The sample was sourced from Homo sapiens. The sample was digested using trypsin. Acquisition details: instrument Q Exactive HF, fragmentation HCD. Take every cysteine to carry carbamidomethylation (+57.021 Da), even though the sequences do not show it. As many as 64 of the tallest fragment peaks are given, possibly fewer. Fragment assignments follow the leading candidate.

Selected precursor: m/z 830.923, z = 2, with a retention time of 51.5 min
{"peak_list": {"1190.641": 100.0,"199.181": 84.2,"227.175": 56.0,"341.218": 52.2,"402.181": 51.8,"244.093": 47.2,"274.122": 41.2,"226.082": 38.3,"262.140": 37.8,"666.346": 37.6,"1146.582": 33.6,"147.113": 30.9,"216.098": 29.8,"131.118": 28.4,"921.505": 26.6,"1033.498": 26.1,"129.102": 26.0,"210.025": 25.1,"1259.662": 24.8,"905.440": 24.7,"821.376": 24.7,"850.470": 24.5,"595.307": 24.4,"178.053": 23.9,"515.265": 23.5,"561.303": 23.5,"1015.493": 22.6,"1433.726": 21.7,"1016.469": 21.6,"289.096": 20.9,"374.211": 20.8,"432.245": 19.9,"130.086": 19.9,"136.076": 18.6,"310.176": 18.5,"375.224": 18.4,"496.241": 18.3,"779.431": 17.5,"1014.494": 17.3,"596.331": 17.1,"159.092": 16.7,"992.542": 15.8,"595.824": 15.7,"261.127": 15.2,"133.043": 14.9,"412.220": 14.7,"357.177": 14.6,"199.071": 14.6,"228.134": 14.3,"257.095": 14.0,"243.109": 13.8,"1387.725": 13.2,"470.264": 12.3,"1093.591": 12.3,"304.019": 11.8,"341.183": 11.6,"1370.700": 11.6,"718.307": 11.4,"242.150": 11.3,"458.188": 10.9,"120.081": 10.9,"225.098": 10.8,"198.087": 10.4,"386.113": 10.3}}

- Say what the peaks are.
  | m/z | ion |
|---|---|
| 147.113 | y1 |
| 262.140 | y2 |
| 375.224 | y3 |
| 561.303 | y4 |
| 905.440 | y7 |
| 1033.498 | y8 |
| 1146.582 | y9 |
| 1259.662 | y10 |
| 1387.725 | y11 |
| 274.122 | b2 |
| 402.181 | b3 |
| 515.265 | b4 |
| 129.102 | y1-H2O |
| 130.086 | y1-NH3 |
| 1015.493 | y8-H2O |
| 1016.469 | y8-NH3 |
| 1370.700 | y11-NH3 |
| 133.043 | imm(C(cam)) |
| 159.092 | imm(W) |

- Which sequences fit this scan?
  LCQLLQNTEWIDK
Conf.: 0.99

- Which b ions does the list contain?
  b2, b3 and b4.

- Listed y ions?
  y1, y2, y3, y4, y7, y8, y9, y10 and y11.

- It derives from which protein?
  Probable inactive 1-aminocyclopropane-1-carboxylate synthase-like protein 2 (ACCSL, Q4AC99), residues 435 to 447.